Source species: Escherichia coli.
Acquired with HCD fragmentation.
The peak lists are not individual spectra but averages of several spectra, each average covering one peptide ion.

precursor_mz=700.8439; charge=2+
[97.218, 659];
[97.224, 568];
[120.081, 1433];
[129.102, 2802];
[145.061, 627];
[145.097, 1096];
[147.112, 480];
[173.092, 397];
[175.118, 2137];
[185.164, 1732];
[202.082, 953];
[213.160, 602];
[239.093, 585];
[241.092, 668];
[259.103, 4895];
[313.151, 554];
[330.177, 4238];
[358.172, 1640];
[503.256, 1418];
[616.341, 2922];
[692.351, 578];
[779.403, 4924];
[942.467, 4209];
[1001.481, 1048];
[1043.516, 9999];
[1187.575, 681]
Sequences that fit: {"SGGGVTYYLEQAR": "99%"}
PTMs: none
Formula: C61H93N17O21
Intensity explained: 75%
Backbone bonds with an ion: 9 of 12
Protein: Dimethyl sulfoxide reductase DmsA (dmsA, P18775)
Residues: 248-260
Organism: Escherichia coli
Matched peaks: 175.118 [y(1)], 503.256 [y(4)], 616.341 [y(5)], 779.403 [y(6)], 942.467 [y(7)], 1043.516 [y(8)], 145.061 [b(2)], 202.082 [b(3)], 259.103 [b(4)], 358.172 [b(5)], 241.092 [b(4)-H2O], 330.177 [a(5)]